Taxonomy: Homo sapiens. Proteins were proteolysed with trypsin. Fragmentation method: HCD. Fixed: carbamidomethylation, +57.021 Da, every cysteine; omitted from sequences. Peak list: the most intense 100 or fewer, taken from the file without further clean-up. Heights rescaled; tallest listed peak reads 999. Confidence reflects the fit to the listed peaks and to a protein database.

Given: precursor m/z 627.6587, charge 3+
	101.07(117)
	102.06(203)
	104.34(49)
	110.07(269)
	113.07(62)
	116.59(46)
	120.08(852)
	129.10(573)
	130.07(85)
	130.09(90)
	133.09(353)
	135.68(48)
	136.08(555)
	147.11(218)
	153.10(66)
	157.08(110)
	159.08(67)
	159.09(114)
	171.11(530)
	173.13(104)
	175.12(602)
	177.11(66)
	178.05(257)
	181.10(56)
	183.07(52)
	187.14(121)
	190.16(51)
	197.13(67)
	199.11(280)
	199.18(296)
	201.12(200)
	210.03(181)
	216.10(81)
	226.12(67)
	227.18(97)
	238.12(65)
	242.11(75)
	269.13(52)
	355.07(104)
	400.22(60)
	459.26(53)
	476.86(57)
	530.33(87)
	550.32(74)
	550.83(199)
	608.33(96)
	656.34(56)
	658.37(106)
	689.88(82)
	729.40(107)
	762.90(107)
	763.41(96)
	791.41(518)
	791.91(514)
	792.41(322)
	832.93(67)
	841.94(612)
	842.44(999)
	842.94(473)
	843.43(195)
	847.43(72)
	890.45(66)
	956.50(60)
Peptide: TPTGFYDRVWQILER, probability 0.99
Modifications: none | Elemental formula: C87H129N23O24 | Precursor mass error: -2.0 ppm | Share of listed intensity explained: 62% | From protein: Phosphorylase b kinase regulatory subunit beta (PHKB, Q93100) | Protein positions: 937-951 | Organism: Homo sapiens | Observed mass: 1879.954 Da
Ion assignments:
y1	175.12
y4	530.33
y8^2	550.32
y11^2	762.90
y12^2	791.41
y13^2	841.94
b2	199.11
y3-17	400.22
y13-18^2	832.93
b2-18	181.10
a2	171.11
int. TG	159.08
int. IL-28	199.18
int. IL	227.18
imm. Q	101.07
imm. E	102.06
imm. F	120.08
imm. Y	136.08
imm. W	159.09
y11^2 iso1	763.41
y12^2 iso1	791.91
y12^2 iso2	792.41
y13^2 iso1	842.44
y13^2 iso2	842.94